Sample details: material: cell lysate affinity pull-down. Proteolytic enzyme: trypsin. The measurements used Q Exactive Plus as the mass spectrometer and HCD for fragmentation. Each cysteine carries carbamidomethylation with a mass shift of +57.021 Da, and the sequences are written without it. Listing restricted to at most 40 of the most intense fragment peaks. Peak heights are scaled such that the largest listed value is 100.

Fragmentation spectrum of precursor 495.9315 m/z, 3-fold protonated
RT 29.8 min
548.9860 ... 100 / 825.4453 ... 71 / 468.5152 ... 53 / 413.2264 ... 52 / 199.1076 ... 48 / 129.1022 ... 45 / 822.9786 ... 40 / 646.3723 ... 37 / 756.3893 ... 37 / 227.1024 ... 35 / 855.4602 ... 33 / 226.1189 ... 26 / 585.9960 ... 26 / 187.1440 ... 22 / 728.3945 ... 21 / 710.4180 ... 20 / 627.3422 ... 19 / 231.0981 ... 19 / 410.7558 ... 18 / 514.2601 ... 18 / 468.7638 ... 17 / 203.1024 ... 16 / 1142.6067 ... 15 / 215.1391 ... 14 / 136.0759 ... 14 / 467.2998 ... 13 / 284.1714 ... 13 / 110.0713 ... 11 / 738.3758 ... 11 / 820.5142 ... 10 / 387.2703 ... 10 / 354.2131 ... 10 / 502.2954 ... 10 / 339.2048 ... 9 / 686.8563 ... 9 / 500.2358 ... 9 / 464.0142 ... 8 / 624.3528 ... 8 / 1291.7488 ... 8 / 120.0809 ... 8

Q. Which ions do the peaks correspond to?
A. 284.1714 is y2 +HK, 514.2601 is y4 +TE, 627.3422 is y5 +I, 756.3893 is y6 +E, 855.4602 is y7 +V, 1142.6067 is y10 +SSL, 686.8563 is y12(2+) +TE, 215.1391 is b2 +IT, 129.1022 is y1-H2O, 738.3758 is y6-H2O, 500.2358 is b5-H2O, 187.1440 is a2, 110.0713 is immonium H

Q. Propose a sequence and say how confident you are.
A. ITESSLVEITEHK
Match confidence: almost certain
Close rivals: none in contention

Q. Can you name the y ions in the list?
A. y2, y4, y5, y6, y7, y10 and y12.

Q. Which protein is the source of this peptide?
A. Protein SCAF11 (SCAF11, Q99590), residues 584 to 596.

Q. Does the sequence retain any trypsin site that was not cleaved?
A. No missed sites.

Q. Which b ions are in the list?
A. b2.